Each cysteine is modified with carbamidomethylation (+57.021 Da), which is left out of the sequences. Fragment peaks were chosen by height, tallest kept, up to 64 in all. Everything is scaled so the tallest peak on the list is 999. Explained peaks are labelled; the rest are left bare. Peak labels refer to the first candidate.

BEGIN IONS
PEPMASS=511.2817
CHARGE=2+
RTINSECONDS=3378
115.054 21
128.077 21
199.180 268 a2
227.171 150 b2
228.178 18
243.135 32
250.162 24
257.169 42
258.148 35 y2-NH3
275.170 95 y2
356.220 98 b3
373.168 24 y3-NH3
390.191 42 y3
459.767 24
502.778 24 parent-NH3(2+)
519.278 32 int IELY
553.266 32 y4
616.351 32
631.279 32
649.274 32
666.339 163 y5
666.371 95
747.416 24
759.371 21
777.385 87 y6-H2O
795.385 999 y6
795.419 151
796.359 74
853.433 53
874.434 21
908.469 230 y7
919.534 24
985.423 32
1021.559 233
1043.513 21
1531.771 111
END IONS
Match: IIELYDQK
Estimated probability: 0.99
Chemical formula: C47H76N10O15
Explained intensity: 67%
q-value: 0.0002
From protein: Ras domain containing protein (D915_001119, A0A4E0RZF3)
Neutral mass: 1020.549 Da

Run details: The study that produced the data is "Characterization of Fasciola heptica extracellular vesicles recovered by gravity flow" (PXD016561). The sample originates from Fasciola hepatica. Extracellular vesicles from 5 h adult worm excretory-secretory culture, concentrated by gravity flow dialysis (1000 kDa) and 0.2 µm filtered; in-solution trypsin digestion, C18 stage tip, nanoLC-ESI-MS/MS on Orbitrap Fusion, Mascot/Scaffold search. Sample conditions: material: extracellular vesicles from excretory-secretory products; time: adult stage, 5 h culture; extract: gravity flow dialysis isolation. enzyme=trypsin.